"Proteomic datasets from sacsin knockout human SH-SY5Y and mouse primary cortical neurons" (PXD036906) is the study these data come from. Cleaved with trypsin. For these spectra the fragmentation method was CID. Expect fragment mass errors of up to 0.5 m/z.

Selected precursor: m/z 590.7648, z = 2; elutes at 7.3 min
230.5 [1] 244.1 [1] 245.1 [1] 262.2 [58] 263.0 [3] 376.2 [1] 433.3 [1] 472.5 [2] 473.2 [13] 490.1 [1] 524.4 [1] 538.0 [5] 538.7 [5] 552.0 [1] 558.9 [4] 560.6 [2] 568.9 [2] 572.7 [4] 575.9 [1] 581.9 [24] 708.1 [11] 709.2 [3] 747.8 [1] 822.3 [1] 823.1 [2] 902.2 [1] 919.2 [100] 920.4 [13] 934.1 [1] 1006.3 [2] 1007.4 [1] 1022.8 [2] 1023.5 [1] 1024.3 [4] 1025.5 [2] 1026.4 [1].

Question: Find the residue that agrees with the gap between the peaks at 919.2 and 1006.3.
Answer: The residue matching the gap of 87.1 is serine (S), residue mass 87.0.

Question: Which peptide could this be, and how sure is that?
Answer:
* [TMT6plex]-QDNC[Carbamidomethyl]GDSR, 98%

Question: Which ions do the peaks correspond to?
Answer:
mz,ion
262.2,y2
473.2,b2
581.9,precursor-18^2
708.1,y6
709.2,y6+i
919.2,b6
920.4,b6+i
1006.3,b7
1007.4,b7+i

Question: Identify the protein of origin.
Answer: PALM2-AKAP2 fusion protein (Pakap, O54931), residues 175 to 182.